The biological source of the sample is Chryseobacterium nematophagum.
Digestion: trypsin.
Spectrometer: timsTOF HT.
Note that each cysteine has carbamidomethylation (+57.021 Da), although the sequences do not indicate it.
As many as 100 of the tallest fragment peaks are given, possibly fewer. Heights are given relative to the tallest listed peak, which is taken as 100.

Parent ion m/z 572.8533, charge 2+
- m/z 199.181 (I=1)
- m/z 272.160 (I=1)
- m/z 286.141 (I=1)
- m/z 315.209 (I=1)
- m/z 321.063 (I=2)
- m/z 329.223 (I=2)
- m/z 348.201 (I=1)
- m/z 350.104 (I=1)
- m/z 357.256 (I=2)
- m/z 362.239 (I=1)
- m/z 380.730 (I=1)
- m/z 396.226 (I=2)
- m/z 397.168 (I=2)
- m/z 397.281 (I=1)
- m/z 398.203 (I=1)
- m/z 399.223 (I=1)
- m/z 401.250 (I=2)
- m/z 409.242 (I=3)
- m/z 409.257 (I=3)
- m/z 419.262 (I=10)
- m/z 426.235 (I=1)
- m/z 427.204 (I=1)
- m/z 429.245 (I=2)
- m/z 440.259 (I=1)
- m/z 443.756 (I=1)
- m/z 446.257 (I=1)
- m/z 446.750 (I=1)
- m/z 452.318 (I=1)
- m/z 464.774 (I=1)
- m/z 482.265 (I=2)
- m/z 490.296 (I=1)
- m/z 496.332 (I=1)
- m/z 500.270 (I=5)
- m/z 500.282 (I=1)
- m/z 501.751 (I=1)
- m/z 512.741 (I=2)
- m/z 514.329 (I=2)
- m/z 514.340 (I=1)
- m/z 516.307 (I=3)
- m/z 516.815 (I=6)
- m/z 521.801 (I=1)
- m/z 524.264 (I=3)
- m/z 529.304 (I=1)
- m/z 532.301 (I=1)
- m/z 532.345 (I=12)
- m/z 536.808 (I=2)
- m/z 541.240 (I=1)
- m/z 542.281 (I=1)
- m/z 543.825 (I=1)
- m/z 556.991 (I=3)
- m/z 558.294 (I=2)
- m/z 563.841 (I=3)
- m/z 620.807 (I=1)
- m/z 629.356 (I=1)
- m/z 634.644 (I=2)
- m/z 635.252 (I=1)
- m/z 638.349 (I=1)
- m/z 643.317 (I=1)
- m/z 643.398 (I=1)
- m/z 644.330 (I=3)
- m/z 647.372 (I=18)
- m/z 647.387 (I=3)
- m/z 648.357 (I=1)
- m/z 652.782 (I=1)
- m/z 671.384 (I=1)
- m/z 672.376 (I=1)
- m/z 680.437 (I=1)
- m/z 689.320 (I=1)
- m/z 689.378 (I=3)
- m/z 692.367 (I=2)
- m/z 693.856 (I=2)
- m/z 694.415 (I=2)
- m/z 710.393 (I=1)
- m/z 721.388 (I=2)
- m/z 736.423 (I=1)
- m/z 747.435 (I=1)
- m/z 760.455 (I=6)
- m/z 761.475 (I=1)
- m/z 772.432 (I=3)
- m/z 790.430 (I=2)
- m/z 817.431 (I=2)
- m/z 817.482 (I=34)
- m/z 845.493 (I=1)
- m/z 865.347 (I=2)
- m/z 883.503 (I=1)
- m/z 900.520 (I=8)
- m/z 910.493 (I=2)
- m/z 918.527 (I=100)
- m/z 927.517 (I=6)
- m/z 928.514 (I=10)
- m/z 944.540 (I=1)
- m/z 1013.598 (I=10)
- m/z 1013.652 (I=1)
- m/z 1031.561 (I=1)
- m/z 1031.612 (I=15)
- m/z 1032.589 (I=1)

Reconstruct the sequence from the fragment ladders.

The 2+ precursor at m/z 572.8533 corresponds to a neutral mass of 1143.692 Da.

With water plus a proton (19.018) as the starting point, the y ladder from the C-terminus reads:
y(n) 362.239: +343.221 = unidentified residues
y(n) 419.262: +57.023 = G
y(n) 532.345: +113.083 = L/I
y(n) 647.372: +115.027 = D
y(n) 760.455: +113.083 = L/I
y(n) 817.482: +57.027 = G
y(n) 918.527: +101.045 = T
y(n) 1031.612: +113.085 = L/I
Interval from the last y ion to the full peptide (MH+): 113.09 = L/I

The steps fix LLTGLDLG(343.221 Da), where a mass stands for residues that they leave open. L is written for L/I.

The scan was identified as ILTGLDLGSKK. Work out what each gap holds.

SKK accounts for the 343.221 gap (calc. 343.222).
Its calculated mass is 1143.686 Da, and the precursor gives 1143.692.

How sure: firm, 99%
Annotation: 918.527 (y9); 817.482 (y8); 647.372 (y6); 1031.612 (y10); 532.345 (y5); 419.262 (y4); 1013.598 (y10-H2O); 900.520 (y9-H2O); 760.455 (y7); 563.841 (parent-H2O^2+); 516.307 (y10^2+); 409.242 (y8^2+); 401.250 (y4-H2O); 199.181 (a2); 629.356 (y6-H2O); 380.730 (y7^2+); 399.223 (int GLDL); 286.141 (int GLD); 362.239 (y3); 272.160 (int LTG); 514.340 (y5-H2O)